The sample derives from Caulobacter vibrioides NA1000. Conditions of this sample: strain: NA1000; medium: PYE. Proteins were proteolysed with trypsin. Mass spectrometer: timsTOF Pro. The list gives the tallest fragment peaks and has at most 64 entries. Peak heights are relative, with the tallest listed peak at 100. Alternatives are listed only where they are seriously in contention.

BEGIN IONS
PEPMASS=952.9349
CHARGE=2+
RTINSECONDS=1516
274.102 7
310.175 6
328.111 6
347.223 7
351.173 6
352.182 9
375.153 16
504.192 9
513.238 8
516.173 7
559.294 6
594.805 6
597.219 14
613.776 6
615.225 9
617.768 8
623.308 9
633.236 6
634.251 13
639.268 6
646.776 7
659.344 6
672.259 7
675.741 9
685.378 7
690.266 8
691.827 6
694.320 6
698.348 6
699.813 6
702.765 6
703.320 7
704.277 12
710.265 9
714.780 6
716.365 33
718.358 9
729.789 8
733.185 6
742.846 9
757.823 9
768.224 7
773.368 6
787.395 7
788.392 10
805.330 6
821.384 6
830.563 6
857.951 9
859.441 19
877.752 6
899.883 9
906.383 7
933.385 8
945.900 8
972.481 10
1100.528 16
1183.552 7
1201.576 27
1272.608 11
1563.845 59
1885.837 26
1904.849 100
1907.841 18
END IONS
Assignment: SDAETEATQNAAGTTFYK - highly likely, 90%
Mods: none | Chemical formula: C80H121N21O33 | Calculated monoisotopic mass: 1903.8436 Da | Matched intensity: 41% | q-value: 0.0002 | From protein: TonB-dependent outer membrane receptor (CCNA_01155, A0A0H3C8S1) | Protein positions: 889-906 | Stretches of unproven order: S1-A3, E4-T5, N10-A11, T14-F16, Y17-K18
Interpreted peaks: 310.175 y(2) | 659.344 y(5) | 716.365 y(6) | 787.395 y(7) | 972.481 y(9) | 1100.528 y(10) | 1201.576 y(11) | 1272.608 y(12) | 274.102 b(3) | 504.192 b(5) | 633.236 b(6) | 704.277 b(7) | 805.330 b(8) | 933.385 b(9) | 698.348 y(6)-H2O | 1183.552 y(11)-H2O | 742.846 y(14)-H2O 2+ | 615.225 b(6)-H2O | 1904.849 p | 513.238 int TTFY